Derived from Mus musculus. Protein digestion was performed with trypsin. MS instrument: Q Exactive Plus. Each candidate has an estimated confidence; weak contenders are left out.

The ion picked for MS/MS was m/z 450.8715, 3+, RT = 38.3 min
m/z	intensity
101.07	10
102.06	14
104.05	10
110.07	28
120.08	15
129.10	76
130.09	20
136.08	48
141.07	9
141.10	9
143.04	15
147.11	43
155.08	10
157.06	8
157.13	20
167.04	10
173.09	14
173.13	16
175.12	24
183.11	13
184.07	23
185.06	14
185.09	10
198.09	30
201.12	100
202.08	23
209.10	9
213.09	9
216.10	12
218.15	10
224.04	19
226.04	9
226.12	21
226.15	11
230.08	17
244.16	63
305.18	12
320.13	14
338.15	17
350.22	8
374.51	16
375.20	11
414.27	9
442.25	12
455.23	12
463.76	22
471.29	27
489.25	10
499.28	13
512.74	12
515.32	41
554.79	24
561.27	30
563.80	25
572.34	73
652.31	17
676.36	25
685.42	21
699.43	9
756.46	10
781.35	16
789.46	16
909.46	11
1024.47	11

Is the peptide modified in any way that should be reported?
No modifications to list.

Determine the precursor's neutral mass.
The value is 1349.593 Da, the product of (m/z − 1.00728) and 3.

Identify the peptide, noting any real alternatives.
  NDPDKEYNMPK | 99%

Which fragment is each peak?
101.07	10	unknown
102.06	14	imm(E)
104.05	10	imm(M)
110.07	28	unknown
120.08	15	unknown
129.10	76	y1-H2O
130.09	20	y1-NH3
136.08	48	imm(Y)
141.07	9	unknown
141.10	9	unknown
143.04	15	unknown
147.11	43	y1
155.08	10	unknown
157.06	8	unknown
157.13	20	unknown
167.04	10	unknown
173.09	14	unknown
173.13	16	unknown
175.12	24	unknown
183.11	13	unknown
184.07	23	unknown
185.06	14	unknown
185.09	10	unknown
198.09	30	unknown
201.12	100	unknown
202.08	23	a2
209.10	9	unknown
213.09	9	unknown
216.10	12	unknown
218.15	10	unknown
224.04	19	unknown
226.04	9	unknown
226.12	21	unknown
226.15	11	y2-H2O
230.08	17	b2
244.16	63	y2
305.18	12	unknown
320.13	14	unknown
338.15	17	unknown
350.22	8	unknown
374.51	16	y9^3
375.20	11	y3
414.27	9	unknown
442.25	12	unknown
455.23	12	y7^2
463.76	22	unknown
471.29	27	unknown
489.25	10	y4
499.28	13	unknown
512.74	12	y8^2
515.32	41	unknown
554.79	24	unknown
561.27	30	y9^2
563.80	25	unknown
572.34	73	unknown
652.31	17	y5
676.36	25	unknown
685.42	21	unknown
699.43	9	unknown
756.46	10	unknown
781.35	16	y6
789.46	16	unknown
909.46	11	unknown
1024.47	11	y8